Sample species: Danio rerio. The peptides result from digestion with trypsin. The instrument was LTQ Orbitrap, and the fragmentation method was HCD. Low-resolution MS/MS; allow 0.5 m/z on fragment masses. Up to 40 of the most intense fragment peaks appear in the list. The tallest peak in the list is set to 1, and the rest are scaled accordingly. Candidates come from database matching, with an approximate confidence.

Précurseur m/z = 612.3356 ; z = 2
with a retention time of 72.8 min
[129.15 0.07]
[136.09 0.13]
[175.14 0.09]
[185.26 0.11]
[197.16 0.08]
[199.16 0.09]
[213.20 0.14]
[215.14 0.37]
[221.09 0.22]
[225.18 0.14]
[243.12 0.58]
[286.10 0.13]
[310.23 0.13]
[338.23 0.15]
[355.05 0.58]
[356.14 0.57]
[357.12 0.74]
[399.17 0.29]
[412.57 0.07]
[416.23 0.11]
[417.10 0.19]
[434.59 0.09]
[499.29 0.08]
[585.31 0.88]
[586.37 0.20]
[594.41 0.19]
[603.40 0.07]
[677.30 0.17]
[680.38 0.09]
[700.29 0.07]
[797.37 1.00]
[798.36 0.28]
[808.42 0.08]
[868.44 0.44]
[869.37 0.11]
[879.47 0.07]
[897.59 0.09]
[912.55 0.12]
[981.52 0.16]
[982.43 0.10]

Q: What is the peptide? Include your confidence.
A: ELIAPDPAEIR
Confidence: confident, 99%

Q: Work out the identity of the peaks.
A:
y_1 175.14
a_2 215.14
b_2-H2O 225.18
b_2 243.12
b_3-H2O 338.23
y_3 417.10
y_5 585.31
y_5+i 586.37
precursor-H2O^2 603.40
y_6 700.29
y_7 797.37
y_7+i 798.36
y_8 868.44
y_8+i 869.37
y_9 981.52
y_9+i 982.43

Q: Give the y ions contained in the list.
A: y1, y3, y5, y6, y7, y8 and y9.

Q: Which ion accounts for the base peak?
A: The ion observed at m/z 797.37 is y_7. It represents the last 7 residues (PDPAEIR), charge 1+.

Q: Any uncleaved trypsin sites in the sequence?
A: None.

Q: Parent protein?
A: U3 small nucleolar RNA-interacting protein 2 isoform X1 (rrp9, A0ACD6B6H1), residues 126 to 136.